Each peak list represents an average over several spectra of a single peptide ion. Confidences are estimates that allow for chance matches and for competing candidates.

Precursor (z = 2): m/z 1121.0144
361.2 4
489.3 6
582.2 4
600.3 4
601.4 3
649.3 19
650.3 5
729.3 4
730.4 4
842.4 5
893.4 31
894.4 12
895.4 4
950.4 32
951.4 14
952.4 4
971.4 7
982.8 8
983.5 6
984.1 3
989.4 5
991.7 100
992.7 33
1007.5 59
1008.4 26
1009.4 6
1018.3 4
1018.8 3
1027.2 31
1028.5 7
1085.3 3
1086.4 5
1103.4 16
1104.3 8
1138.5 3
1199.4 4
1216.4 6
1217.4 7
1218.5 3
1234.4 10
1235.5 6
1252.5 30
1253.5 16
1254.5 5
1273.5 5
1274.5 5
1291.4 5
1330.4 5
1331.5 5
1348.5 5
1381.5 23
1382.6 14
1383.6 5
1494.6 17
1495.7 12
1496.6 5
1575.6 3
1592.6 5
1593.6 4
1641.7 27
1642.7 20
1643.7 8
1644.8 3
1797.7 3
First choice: TSAPSGVFLENMGGPFC(+57.02)QWR - 99%
Chemical formula: C99H145N27O29S2 | Calculated monoisotopic mass: 2240.0143 Da | Cleavages seen: 14 of 19 | Organism: Rattus norvegicus | Order not fixed by the main ion series: T1-S2, P4-S5, G6-V7, P15-F16, W19-R20
What each peak is:
361.2 4 y2
489.3 6 y3
582.2 4 b7-18
600.3 4 b7
601.4 3 n/a
649.3 19 y4
650.3 5 y4 iso1
729.3 4 b8-18
730.4 4 n/a
842.4 5 b9-18
893.4 31 y6
894.4 12 y6 iso1
895.4 4 n/a
950.4 32 y7
951.4 14 y7 iso1
952.4 4 n/a
971.4 7 b10-18
982.8 8 n/a
983.5 6 n/a
984.1 3 n/a
989.4 5 n/a
991.7 100 y17^2
992.7 33 n/a
1007.5 59 y8
1008.4 26 y8 iso1
1009.4 6 n/a
1018.3 4 n/a
1018.8 3 n/a
1027.2 31 y18^2
1028.5 7 n/a
1085.3 3 n/a
1086.4 5 b11-17
1103.4 16 b11
1104.3 8 b11 iso1
1138.5 3 y9
1199.4 4 n/a
1216.4 6 n/a
1217.4 7 n/a
1218.5 3 n/a
1234.4 10 b12 or y10-18
1235.5 6 n/a
1252.5 30 y10
1253.5 16 y10 iso1
1254.5 5 n/a
1273.5 5 b13-18
1274.5 5 b13-17
1291.4 5 n/a
1330.4 5 n/a
1331.5 5 b14-17
1348.5 5 b14
1381.5 23 y11
1382.6 14 y11 iso1
1383.6 5 n/a
1494.6 17 y12
1495.7 12 y12 iso1
1496.6 5 n/a
1575.6 3 b16-17
1592.6 5 b16
1593.6 4 b16 iso1
1641.7 27 y13
1642.7 20 y13 iso1
1643.7 8 n/a
1644.8 3 n/a
1797.7 3 y15

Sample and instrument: The specimen is from Rattus norvegicus. Fragmented using CID. Expect fragment mass errors of up to 0.5 m/z.